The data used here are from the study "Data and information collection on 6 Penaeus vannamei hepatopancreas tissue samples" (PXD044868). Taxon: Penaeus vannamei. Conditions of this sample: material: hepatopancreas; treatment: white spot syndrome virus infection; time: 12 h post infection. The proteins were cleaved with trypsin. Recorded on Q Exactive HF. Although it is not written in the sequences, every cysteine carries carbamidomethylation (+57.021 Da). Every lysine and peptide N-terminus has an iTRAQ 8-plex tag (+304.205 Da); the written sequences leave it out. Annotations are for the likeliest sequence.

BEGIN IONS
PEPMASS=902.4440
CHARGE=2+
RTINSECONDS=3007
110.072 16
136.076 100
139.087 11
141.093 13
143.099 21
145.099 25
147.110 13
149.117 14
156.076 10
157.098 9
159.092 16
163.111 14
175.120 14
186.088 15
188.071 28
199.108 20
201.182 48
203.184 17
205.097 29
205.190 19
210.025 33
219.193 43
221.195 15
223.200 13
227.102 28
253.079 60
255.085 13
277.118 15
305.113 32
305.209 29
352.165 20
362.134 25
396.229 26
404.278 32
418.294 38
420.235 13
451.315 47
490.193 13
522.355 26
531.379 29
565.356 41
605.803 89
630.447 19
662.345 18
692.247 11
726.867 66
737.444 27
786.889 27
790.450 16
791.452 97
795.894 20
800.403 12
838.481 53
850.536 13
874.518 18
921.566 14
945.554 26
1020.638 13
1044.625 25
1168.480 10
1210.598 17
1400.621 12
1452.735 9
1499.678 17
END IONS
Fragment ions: 205.097 -> y1 | 352.165 -> y2 | 1400.621 -> y10 | 404.278 -> b1 | 838.481 -> b4 | 1210.598 -> b7 | 605.803 -> b7++ | 662.345 -> b8++ | 1452.735 -> b9 | 726.867 -> b9++ | 800.403 -> b10++ | 136.076 -> imm. Y | 159.092 -> imm. W
Best match: VYDREQDIEFW
Confidence: 0.98
Other possibilities: none
Chemical formula: C76[13C]7H118N19[15N]O25; Calculated monoisotopic mass: 1802.8782 Da; Precursor neutral mass: 1802.873 Da; Termini: one end was not made by the enzyme